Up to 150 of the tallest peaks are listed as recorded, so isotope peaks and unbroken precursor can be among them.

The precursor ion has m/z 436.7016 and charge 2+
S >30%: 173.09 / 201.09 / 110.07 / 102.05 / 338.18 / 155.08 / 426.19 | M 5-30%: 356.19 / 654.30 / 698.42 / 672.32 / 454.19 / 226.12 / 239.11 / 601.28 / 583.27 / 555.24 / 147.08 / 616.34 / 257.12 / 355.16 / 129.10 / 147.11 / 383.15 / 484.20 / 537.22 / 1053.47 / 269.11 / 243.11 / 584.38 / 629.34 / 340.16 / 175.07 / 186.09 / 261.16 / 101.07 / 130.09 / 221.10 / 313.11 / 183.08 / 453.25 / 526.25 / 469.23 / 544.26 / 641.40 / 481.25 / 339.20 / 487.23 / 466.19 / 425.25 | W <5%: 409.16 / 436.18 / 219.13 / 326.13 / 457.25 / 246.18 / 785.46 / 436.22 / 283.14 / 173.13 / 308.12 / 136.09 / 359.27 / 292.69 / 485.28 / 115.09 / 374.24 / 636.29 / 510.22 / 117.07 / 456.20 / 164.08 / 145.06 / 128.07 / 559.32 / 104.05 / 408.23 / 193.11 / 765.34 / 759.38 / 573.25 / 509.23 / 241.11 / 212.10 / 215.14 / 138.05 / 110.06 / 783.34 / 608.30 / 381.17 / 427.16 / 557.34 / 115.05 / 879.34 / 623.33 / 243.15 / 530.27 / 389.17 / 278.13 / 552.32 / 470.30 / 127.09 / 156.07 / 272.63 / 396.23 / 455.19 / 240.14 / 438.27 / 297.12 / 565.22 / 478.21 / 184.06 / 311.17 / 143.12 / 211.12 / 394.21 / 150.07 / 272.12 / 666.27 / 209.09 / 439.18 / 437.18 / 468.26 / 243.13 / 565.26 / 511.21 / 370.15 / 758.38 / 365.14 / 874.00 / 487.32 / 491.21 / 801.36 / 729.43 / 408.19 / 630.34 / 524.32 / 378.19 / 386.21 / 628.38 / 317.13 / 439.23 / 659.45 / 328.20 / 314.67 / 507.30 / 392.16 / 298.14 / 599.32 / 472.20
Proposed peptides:
  AEAGGMHTV, 0.99
Precursor mass error: +3.3 ppm
Explained intensity: 43%
Bond coverage: 7 of 8
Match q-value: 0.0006
Protein: Regulator of chromosome condensation (RCC1, P18754)
Residues: 72-80
Species: Homo sapiens
Precursor neutral mass: 871.389 Da
Stretches of unproven order: T8-V9
Ion assignments: imm(E) 102.05, imm(M) 104.05, imm(H) 110.07, a2+ 173.09, b2-H2O+ 183.08, internal-AGG 186.09, b2+ 201.09, y2+ 219.13, b3+ 272.12, y5++ 272.63, internal-AGGM 317.13, internal-GMH 326.13, y3-H2O+ 338.18, y3+ 356.19, internal-MHT 370.15, internal-GGMH 383.15, y4-H2O+ 469.23, y4+ 487.23, y5-H2O+ 526.25, y5+ 544.26, y6-H2O+ 583.27, y6+ 601.28, y7-H2O+ 654.30, y7+ 672.32, y8-H2O+ 783.34, y8+ 801.36

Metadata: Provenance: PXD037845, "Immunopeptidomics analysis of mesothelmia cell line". The sample material stems from Homo sapiens. The workflow contained no protease digestion step. MS instrument: Orbitrap Fusion.